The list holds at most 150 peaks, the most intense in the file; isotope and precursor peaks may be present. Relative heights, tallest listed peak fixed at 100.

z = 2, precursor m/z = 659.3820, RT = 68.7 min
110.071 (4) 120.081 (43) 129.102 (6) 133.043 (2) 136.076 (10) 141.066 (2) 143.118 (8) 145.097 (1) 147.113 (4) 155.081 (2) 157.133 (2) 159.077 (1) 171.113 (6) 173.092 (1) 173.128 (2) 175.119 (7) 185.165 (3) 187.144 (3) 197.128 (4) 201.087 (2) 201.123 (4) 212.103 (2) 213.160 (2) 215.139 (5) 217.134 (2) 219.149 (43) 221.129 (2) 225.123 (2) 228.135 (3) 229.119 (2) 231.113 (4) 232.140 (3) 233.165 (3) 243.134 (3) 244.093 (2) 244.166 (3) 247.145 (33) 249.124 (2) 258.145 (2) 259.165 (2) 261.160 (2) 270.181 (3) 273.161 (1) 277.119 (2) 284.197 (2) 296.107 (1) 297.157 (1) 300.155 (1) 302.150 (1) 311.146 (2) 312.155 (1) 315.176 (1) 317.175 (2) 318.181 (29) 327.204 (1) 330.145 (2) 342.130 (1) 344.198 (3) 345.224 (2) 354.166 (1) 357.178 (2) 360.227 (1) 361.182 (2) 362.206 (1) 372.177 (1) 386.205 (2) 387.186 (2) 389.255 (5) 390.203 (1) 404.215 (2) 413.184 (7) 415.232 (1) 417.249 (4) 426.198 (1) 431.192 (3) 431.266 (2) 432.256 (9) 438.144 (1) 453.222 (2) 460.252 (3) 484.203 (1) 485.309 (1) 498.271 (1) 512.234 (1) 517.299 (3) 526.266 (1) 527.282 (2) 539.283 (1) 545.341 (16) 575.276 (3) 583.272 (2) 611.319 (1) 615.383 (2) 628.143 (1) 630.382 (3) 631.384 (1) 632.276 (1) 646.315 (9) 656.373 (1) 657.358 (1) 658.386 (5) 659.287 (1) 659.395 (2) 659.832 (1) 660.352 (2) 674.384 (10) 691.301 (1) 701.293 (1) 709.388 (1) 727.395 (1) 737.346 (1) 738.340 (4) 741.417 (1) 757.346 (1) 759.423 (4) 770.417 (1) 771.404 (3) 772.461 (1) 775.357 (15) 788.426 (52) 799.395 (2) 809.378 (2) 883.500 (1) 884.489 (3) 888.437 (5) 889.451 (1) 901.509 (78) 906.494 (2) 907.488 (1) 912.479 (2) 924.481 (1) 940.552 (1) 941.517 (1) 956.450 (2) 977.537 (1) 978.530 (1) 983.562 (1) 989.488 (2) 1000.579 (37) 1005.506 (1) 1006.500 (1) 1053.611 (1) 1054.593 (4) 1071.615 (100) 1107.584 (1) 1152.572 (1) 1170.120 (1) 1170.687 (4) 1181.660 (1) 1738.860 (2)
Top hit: FVAVLNELSIGR 99%
Modifications: none
Theoretical neutral mass: 1316.7452 Da
Explained intensity: 71%
Backbone bonds with an ion: 11 of 11
Measured neutral mass: 1316.749 Da
Ions assigned: y10 (1071.615), y8 (901.509), y7 (788.426), imm F (120.081), a2 (219.149), y9 (1000.579), b2 (247.145), b3 (318.181), y5 (545.341), y6 (674.384), y4 (432.256), int. VA-CO (143.118), y1 (175.119), int. VA (171.113), a4 (389.255), int. EL-CO (215.139), b4 (417.249), y10-NH3 (1054.593), y11 (1170.687), int. LS (201.123), int. EL (243.134), y2 (232.140), y7-NH3 (771.404), int. LN (228.135), int. VL-CO (185.165), int. VAV (270.181), y8-NH3 (884.489), y3 (345.224), int. LNE (357.178), int. NE (244.093), int. EL-H2O (225.123), int. SIG (258.145), y7-NH3^2+ (386.205), int. AVL (284.197), int. LS-CO (173.128), int. VL (213.160), y6-H2O (656.373), y7-H2O (770.417), y10-H2O (1053.611), y6-NH3 (657.358), y4-NH3 (415.232), int. VLN (327.204), y8-H2O (883.500)

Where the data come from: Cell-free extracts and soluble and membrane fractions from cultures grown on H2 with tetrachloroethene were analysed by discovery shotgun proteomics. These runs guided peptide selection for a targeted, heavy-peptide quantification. The protease used was trypsin. Instrument = Orbitrap Exploris 480.